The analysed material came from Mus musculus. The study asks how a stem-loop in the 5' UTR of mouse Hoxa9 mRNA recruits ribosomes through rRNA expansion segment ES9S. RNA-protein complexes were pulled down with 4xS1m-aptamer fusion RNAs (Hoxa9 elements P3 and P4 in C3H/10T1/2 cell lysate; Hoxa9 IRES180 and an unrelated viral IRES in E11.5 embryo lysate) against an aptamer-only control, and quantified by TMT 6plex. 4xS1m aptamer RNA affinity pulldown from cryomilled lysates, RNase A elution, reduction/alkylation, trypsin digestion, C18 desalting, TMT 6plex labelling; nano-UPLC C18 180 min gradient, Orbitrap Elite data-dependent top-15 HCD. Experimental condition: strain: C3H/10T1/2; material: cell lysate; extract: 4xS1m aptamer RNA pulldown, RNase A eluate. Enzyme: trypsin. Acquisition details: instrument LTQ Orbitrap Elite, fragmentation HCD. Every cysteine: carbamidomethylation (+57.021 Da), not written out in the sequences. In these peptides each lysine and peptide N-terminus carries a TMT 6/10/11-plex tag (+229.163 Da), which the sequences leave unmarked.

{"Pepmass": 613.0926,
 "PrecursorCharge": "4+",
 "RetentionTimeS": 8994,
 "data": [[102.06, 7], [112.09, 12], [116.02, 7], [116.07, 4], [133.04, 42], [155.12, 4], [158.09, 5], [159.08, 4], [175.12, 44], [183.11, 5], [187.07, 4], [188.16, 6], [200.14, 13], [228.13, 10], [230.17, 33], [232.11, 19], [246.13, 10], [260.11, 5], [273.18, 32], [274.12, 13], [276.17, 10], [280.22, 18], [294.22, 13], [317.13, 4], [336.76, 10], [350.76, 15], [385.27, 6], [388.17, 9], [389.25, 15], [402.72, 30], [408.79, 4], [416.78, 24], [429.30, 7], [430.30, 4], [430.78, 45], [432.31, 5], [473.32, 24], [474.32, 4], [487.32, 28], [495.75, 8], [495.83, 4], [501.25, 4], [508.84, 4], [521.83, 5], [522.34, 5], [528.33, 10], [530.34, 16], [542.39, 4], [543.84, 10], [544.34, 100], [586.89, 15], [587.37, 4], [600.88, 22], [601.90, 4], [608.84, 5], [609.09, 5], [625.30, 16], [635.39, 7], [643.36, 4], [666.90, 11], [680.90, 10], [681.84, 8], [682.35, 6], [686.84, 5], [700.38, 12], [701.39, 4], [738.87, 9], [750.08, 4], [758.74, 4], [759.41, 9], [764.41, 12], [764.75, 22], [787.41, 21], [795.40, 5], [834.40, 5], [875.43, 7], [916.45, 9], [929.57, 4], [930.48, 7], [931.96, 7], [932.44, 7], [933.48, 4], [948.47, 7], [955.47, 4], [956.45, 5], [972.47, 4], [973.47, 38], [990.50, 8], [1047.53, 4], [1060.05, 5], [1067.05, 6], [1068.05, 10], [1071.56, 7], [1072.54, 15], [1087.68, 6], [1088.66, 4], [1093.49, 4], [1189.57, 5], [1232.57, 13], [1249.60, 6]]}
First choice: KLCLNICVGESGDRLTR
Probability: 99%
Not ruled out: none in contention
Chemical formula: C97[13C]8H183N29[15N]2O31S2
Theoretical neutral mass: 2448.3347 Da
Intensity explained: 67%
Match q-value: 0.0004
Protein match: Large ribosomal subunit protein uL5 (Rpl11, Q9CXW4)
Species: Mus musculus
Neutral mass: 2448.341 Da
Order taken from the database: S11-D13
Identified fragments: 544.34 [b(5)^2], 430.78 [b(3)^2], 175.12 [y(1)], 133.04 [immonium C(cam)], 973.47 [y(9)-17], 230.17 [whole tag], 273.18 [y(4)^2], 402.72 [y(7)^2], 487.32 [b(4)^2], 600.88 [b(6)^2], 787.41 [y(7)-17], 232.11 [int(CV-28)], 625.30 [y(11)^2], 389.25 [y(3)], 350.76 [b(2)^2], 1072.54 [y(10)-17], 1232.57 [y(11)-17], 200.14 [int(LN-28)], 274.12 [int(LC)], 294.22 [b(1)^2], 700.38 [y(6)-17], 112.09 [immonium R-17], 680.90 [b(7)^2], 528.33 [y(4)-17], 246.13 [int(LC-28)], 228.13 [int(LN)], 276.17 [y(2)], 738.87 [y(13)^2], 388.17 [int(CLN)], 916.45 [y(8)-17], 990.50 [y(9)], 495.75 [y(9)^2], 931.96 [y(16)^2], 875.43 [y(15)^2], 102.06 [immonium E], 1071.56 [y(10)-18], 1087.68 [b(5)], 1249.60 [y(11)], 608.84 [precursor-17^4], 158.09 [y(1)-17], 260.11 [int(CV)], 609.09 [precursor-17^4 13C], 933.48 [y(8)], 159.08 [int(GE-28)], 643.36 [y(5)-17], 317.13 [int(CVG)], 187.07 [int(GE)], 501.25 [int(LCLN)]